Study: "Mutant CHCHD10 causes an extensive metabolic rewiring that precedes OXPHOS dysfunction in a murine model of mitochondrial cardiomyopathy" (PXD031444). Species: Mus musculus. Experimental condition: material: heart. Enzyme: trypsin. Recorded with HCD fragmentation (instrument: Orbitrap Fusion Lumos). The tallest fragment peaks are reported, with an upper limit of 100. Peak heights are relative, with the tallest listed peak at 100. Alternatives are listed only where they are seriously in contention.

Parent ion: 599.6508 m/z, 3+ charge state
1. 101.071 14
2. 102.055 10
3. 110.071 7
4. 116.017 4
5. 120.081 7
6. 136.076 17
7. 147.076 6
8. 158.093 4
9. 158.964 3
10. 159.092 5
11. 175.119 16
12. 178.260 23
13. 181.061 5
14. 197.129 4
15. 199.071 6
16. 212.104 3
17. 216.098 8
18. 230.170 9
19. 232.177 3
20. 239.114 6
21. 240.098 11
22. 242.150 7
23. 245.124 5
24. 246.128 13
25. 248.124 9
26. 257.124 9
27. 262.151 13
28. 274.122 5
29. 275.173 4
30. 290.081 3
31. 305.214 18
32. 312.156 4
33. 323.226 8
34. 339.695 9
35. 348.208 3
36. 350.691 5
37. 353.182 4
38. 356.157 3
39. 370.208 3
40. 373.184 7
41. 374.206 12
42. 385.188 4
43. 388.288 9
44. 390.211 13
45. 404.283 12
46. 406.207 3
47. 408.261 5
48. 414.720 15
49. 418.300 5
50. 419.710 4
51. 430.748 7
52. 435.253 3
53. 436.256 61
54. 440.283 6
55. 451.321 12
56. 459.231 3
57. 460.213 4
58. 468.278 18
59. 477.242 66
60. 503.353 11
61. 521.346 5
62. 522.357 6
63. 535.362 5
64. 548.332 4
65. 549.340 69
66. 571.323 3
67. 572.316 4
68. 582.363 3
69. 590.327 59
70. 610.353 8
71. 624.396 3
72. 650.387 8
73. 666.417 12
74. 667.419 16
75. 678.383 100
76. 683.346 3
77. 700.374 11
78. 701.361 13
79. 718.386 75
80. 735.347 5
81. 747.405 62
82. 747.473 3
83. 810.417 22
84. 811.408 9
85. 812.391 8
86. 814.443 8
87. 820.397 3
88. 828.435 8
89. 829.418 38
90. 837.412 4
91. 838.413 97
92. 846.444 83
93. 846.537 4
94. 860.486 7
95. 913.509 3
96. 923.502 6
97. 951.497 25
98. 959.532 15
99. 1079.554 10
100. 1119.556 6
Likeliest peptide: (+304.21)-MIEC(+57.02)IQQLSQSR, 99%
Modifications: a TMTpro tag on the N-terminus and carbamidomethylation on C4; Formula: C68[13C]7H130N20[15N]2O24S2; Theoretical neutral mass: 1795.9245 Da; Error: +3.4 ppm; Bond coverage: 11 of 11; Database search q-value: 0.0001; Source protein: Deoxynucleoside triphosphate triphosphohydrolase SAMHD1 (Samhd1, Q60710); Position in protein: 132-143; Taxon: Mus musculus; Measured neutral mass: 1795.931 Da
Peak labels:
m/z 101.07: immonium Q
m/z 102.06: immonium E
m/z 158.09: y1-17
m/z 175.12: y1
m/z 216.10: internal-SQ
m/z 242.15: internal-IQ
m/z 245.12: y2-17
m/z 246.13: internal-C(+57.02)I-28
m/z 257.12: internal-QQ
m/z 262.15: y2
m/z 274.12: internal-C(+57.02)I
m/z 290.08: internal-EC(+57.02)
m/z 305.21: whole tag
m/z 350.69: y6-18^2
m/z 370.21: internal-IQQ
m/z 373.18: y3-17
m/z 390.21: y3
m/z 408.26: a1
m/z 414.72: y7-18^2
m/z 436.26: b1
m/z 459.23: y4-18
m/z 460.21: y4-17
m/z 477.24: y4
m/z 521.35: a2
m/z 549.34: b2
m/z 572.32: y5-18
m/z 590.33: y5
m/z 650.39: a3
m/z 678.38: b3
m/z 700.37: y6-18
m/z 701.36: y6-17
m/z 718.39: y6
m/z 810.42: a4
m/z 820.40: b4-18
m/z 828.44: y7-18
m/z 829.42: y7-17
m/z 838.41: b4
m/z 846.44: y7
m/z 923.50: a5
m/z 951.50: b5
m/z 959.53: y8
m/z 1079.55: b6
m/z 1119.56: y9